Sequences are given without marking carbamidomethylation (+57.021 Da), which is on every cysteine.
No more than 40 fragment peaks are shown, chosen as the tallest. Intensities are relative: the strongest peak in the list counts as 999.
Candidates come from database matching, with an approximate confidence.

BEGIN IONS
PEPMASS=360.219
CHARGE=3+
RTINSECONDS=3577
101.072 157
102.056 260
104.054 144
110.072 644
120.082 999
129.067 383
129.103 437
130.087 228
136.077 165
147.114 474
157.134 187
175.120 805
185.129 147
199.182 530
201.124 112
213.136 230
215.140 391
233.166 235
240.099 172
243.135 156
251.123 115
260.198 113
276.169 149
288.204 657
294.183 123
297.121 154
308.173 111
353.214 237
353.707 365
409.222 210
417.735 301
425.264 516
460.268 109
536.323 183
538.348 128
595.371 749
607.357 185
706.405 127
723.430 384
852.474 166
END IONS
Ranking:
#1 LLEQGLHLR (confidence 99%)
PTMs: none | Formula: C48H83N15O13 | Protein: Nucleoporin NUP188 (NUP188, A0A1D8PEL3) | Position in protein: 639-647 | Species: Candida albicans | Precursor neutral mass: 1077.635 Da
Matched peaks: 175.120 is y1 | 595.371 is y5 | 288.204 is y2 | 110.072 is Imm-H | 199.182 is a2 | 425.264 is y3 | 215.140 is int LE-CO | 723.430 is y6 | 353.707 is y6-NH3^2 | 417.735 is y7-H2O^2 | 102.056 is Imm-E | 213.136 is y3^2 | 852.474 is y7 | 101.072 is Imm-Q | 243.135 is int LE | 538.348 is y4 | 706.405 is y6-NH3 | 308.173 is int GLH

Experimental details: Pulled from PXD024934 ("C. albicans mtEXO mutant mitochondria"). In terms of species, the sample is from Candida albicans. Experimental condition: material: isolated mitochondria; extract: FASP trypsin digest. Protease: trypsin. Fragmentation: HCD; instrument: LTQ Orbitrap Elite.